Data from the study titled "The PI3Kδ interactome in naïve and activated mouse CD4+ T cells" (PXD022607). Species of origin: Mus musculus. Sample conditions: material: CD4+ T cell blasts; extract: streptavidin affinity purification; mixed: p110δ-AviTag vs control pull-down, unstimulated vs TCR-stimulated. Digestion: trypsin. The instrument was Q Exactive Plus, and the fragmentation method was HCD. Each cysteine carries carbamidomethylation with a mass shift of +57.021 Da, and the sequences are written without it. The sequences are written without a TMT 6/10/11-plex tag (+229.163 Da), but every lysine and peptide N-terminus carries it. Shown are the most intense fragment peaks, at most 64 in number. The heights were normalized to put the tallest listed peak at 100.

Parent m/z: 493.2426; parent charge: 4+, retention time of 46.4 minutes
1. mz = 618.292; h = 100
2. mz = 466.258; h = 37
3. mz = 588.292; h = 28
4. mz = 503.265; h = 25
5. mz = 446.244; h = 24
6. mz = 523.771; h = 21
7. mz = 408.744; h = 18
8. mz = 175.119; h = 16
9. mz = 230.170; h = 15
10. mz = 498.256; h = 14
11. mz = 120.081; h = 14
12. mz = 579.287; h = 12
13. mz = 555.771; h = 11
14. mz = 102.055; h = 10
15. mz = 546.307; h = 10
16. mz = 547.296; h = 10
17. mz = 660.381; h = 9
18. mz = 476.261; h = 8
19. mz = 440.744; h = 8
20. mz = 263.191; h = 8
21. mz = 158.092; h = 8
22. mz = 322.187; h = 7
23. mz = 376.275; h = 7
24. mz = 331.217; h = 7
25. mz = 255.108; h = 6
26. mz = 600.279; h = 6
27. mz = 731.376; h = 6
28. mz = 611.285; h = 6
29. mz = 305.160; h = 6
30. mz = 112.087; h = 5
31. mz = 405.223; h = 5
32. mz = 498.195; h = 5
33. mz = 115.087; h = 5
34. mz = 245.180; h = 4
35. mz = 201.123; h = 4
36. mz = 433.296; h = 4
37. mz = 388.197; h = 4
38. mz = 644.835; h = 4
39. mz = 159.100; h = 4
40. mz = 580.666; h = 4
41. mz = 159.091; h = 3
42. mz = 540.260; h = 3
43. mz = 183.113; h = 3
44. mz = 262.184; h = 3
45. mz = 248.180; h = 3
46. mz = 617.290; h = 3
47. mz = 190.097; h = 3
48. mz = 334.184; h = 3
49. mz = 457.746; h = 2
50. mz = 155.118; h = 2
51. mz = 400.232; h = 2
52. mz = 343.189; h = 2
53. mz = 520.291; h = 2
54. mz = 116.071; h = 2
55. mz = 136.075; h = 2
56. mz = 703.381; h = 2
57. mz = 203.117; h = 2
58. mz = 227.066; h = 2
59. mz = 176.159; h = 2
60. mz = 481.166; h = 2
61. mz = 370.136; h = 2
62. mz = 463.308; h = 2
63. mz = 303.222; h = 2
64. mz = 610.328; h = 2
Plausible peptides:
1) TDGDIEDDRLAAM(ox)FR: almost certain
Mods: oxidation on M13 | Formula: C79[13C]4H133N22[15N]O30S | Theoretical neutral mass: 1968.9414 Da | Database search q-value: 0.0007 | Source protein: Acetyl-CoA carboxylase 1 (Acaca, Q5SWU9) | Residues: 1294-1308 | Measured neutral mass: 1968.941 Da | Residues whose order the peaks leave open: R9-A11, A12-M13
Peak identities:
618.292  b4
466.258  y8-CH4SO²⁺
503.265  b3
446.244  b2
523.771  y9-CH4SO²⁺
408.744  y7-CH4SO²⁺
175.119  y1
230.170  tag ion
498.256  y8²⁺
120.081  F immonium
555.771  y9²⁺
102.055  E immonium
547.296  y5-CH4SO
660.381  y6-CH4SO
476.261  y4-CH4SO
440.744  y7²⁺
158.092  y1-NH3
322.187  y2
331.217  b1
600.279  b4-H2O
731.376  b5
305.160  y2-NH3
112.087  R-NH3 immonium
405.223  y3-CH4SO
540.260  y4
703.381  a5
303.222  a1